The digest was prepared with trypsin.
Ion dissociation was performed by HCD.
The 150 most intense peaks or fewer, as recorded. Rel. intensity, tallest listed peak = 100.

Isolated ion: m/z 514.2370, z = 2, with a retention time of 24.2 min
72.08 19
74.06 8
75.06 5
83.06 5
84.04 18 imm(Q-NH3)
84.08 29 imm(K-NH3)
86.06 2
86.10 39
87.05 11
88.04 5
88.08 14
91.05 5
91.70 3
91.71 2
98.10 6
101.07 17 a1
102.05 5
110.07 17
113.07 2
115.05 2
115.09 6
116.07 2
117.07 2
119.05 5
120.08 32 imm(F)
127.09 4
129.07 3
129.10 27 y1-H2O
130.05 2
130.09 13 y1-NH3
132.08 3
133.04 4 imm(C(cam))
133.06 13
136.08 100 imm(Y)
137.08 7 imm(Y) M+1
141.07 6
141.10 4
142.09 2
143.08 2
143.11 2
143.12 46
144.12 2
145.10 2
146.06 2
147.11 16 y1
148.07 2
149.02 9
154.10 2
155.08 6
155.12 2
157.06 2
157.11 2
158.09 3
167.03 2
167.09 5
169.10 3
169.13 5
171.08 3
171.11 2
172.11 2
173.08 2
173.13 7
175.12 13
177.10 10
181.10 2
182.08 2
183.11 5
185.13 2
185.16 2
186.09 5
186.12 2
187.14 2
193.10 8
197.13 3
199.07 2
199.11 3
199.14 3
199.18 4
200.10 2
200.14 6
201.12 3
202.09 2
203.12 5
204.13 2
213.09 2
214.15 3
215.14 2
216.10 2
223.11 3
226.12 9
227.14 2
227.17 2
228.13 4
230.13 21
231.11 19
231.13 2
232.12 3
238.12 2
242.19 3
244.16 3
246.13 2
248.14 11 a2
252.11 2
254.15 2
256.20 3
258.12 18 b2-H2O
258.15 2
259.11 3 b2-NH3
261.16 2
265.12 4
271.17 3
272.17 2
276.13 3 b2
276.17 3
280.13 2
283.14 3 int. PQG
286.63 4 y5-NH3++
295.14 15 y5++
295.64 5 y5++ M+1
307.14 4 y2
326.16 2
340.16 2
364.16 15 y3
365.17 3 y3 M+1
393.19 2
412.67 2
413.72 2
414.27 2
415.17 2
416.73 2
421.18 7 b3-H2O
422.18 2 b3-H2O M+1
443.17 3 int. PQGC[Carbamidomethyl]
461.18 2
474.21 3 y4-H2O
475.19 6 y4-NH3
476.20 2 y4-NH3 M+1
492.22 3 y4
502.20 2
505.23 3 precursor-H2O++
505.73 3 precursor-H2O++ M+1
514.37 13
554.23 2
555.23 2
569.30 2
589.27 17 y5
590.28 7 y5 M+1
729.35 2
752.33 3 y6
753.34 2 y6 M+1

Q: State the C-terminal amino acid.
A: Lysine (K).

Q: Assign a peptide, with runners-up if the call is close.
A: QFYPQGC[Carbamidomethyl]K
Confidence: 99%
Not ruled out: nothing close

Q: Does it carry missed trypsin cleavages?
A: None were missed.

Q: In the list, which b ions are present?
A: b2.

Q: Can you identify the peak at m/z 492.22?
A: The peak at m/z 492.22 is the ion y4, which here means the last 4 residues (QGCK), charge 1+.

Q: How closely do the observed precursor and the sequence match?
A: Calculation gives m/z 514.2369, hence an error of +0.1 ppm.